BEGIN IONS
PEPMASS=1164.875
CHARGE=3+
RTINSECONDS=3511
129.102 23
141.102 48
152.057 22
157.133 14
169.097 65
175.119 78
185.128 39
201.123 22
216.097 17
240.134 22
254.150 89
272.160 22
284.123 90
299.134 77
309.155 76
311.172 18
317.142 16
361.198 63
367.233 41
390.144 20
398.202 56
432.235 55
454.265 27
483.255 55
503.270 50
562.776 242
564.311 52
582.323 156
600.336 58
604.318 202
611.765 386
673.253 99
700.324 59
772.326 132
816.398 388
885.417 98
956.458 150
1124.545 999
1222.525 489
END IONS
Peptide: ALSQTVPSSGTNGVSLPADC(+57.02)TGAVPAAS(+79.97)PDTAAWR (fairly high, 90%)
Modified residues: carbamidomethylation on C20 and phosphorylation on S28
Formula: C144H231N42O55PS
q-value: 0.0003
Protein's organism: Homo sapiens
Neutral mass: 3491.603 Da
Marked peaks: 1124.55: y11-H3PO4 | 1222.53: y11 | 816.40: y7 | 611.77: y11++ | 562.78: y11-H3PO4++ | 604.32: y5 | 582.32: b6-H2O | 956.46: y9-H3PO4 | 885.42: y8-H3PO4 | 284.12: internal-PAD | 254.15: b3-H2O | 175.12: y1 | 299.13: internal-SQT-H2O | 169.10: internal-PA | 361.20: y2 | 600.34: b6 | 483.26: b5-H2O | 432.24: y3 | 503.27: y4 | 141.10: internal-PA-CO | 185.13: b2 | 240.13: internal-PAA | 272.16: b3 | 201.12: internal-LS | 390.14: internal-C(+57.02)TGA | 216.10: internal-SQ | 317.14: internal-SQT | 157.13: a2

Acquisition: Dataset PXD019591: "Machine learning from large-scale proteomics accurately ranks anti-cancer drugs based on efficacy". Taxon: Homo sapiens. Proteomic and phosphoproteomic profiling of a panel of AML, esophageal and hepatocellular carcinoma cell lines, each grown in three independent cultures, to train a machine learning model that ranks anti-cancer drugs by efficacy. Runs are basal profiles without drug treatment. Sample details: material: cancer cell line. Proteins were digested with trypsin. Instrument of acquisition: Q Exactive Plus.